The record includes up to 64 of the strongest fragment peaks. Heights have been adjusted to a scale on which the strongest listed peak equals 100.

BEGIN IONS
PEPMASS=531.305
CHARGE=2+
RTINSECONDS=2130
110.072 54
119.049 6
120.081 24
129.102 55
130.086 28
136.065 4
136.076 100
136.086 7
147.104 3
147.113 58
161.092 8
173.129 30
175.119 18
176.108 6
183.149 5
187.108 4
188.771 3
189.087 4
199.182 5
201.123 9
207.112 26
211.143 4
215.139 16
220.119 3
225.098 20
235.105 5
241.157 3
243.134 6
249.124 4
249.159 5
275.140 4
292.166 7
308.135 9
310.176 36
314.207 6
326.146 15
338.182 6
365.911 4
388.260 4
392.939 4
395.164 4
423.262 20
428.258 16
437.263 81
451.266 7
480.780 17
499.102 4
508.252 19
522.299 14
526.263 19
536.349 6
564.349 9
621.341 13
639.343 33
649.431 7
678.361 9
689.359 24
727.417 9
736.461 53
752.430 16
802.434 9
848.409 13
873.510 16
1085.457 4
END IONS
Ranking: {"TSHSLLLYK": "confident, 99%"}
Chemical formula: C49H80N12O14
Explained intensity: 76%
Backbone bonds with an ion: 8 of 8
Residues the ladder does not order: none
Assignments: immonium H = 110.072, y1-H2O = 129.102, y1-NH3 = 130.086, immonium Y = 136.076, y1 = 147.113, a2 = 161.092, SL-CO internal = 173.129, b2 = 189.087, SL internal = 201.123, SH internal = 225.098, y2-H2O = 292.166, b3-H2O = 308.135, y2 = 310.176, SLL internal = 314.207, b3 = 326.146, HSL internal = 338.182, b4-H2O = 395.164, y3 = 423.262, y7-H2O^2+ = 428.258, y7^2+ = 437.263, HSLL internal = 451.266, y8^2+ = 480.780, b5-H2O = 508.252, prec-H2O^2+ = 522.299, b5 = 526.263, y4 = 536.349, b6-H2O = 621.341, b6 = 639.343, y5 = 649.431, y6 = 736.461, b7 = 752.430, y7 = 873.510

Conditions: Source organism: Homo sapiens. The fragmentation method was HCD.